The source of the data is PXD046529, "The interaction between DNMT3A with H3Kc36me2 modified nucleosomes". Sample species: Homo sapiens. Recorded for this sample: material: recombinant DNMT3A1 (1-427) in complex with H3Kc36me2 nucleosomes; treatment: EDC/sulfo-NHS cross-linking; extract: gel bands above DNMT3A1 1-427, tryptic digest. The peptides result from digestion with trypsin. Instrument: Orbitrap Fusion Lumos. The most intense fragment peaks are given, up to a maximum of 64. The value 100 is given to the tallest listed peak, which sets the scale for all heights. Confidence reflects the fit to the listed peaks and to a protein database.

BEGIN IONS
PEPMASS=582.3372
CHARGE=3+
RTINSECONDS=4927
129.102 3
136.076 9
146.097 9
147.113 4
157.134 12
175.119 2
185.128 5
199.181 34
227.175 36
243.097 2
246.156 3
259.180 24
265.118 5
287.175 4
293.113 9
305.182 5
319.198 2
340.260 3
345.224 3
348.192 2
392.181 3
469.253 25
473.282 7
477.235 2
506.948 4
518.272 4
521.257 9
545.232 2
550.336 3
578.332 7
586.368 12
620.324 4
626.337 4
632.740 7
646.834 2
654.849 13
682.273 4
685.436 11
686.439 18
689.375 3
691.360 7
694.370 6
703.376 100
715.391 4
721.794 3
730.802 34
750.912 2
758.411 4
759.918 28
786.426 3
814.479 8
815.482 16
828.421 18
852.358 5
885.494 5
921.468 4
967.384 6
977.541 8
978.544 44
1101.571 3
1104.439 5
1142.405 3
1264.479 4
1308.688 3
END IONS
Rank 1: LLLPGE(-18.01)LAKHAVSEGTK, probability 0.85
PTMs: dehydration on E6; Molecular formula: C79H133N21O23; Theoretical neutral mass: 1743.9883 Da; Precursor error: +0.8 ppm; Intensity explained: 51%; Bonds covered: 10 of 16; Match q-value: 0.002; Observed mass: 1743.990 Da; Residues whose order the peaks leave open: E6-K9, S13-E14, G15-T16
What each peak is: 147.113 -> y1; 305.182 -> y3; 521.257 -> y5; 620.324 -> y6; 691.360 -> y7; 828.421 -> y8; 626.337 -> y12^2; 1308.688 -> y13; 654.849 -> y13^2; 703.376 -> y14^2; 469.253 -> y14^3; 759.918 -> y15^2; 506.948 -> y15^3; 227.175 -> b2; 340.260 -> b3; 129.102 -> y1-H2O; 694.370 -> y14-H2O^2; 750.912 -> y15-H2O^2; 199.181 -> a2; 157.134 -> internal LA-CO; 185.128 -> internal LA; 578.332 -> internal PGE(-18.01)LAK